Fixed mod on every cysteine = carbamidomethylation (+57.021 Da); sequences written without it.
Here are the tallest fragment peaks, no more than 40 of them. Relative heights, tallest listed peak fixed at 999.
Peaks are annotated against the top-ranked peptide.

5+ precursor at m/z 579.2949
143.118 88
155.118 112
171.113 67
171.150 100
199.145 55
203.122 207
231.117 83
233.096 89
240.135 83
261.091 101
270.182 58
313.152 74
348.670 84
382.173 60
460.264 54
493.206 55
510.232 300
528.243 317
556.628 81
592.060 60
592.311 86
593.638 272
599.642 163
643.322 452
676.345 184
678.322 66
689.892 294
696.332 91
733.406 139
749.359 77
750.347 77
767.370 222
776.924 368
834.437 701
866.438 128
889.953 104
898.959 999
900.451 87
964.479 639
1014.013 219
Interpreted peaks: 689.892 (y11^2), 460.264 (y11^3), 733.406 (y12^2), 776.924 (y13^2), 834.437 (y14^2), 556.628 (y14^3), 898.959 (y15^2), 599.642 (y15^3), 964.479 (y16^2), 643.322 (y16^3), 1014.013 (y17^2), 676.345 (y17^3), 528.243 (b5), 696.332 (b7), 767.370 (b8), 866.438 (b9), 889.953 (y15-H2O^2), 382.173 (b4-H2O), 510.232 (b5-H2O), 678.322 (b7-H2O), 749.359 (b8-H2O), 750.347 (b8-NH3), 143.118 (int AV-CO), 171.113 (int AV), 171.150 (int VV-CO), 199.145 (int VV), 203.122 (int VM-CO), 231.117 (int VM), 233.096 (int ME-CO), 240.135 (int PAA), 261.091 (int ME), 270.182 (int AVV)
What it could be:
- EGVNQPAAVVMEDSSPHEALRCRVIK	90%
Modifications: only the fixed ones
Elemental formula: C121H202N38O40S2
Mass error: -0.0 ppm
Source protein: Leucine zipper protein 1 (LUZP1, Q86V48)
Location: 625-650
Species: Homo sapiens
Observed mass: 2891.438 Da

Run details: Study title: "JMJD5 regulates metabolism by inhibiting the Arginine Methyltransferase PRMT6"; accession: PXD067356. Organisms in this study: Homo sapiens and Mus musculus. PAC digest on HILIC beads (KingFisher) with trypsin; nanoLC on 25 cm Aurora C18 column, 70 min gradient; Orbitrap Fusion Lumos, DIA mode (45 windows). The sample: genotype: JMJD5 catalytically dead mutant. The digest was prepared with trypsin. Instrument used: Orbitrap Fusion Lumos. Fragmentation used: HCD.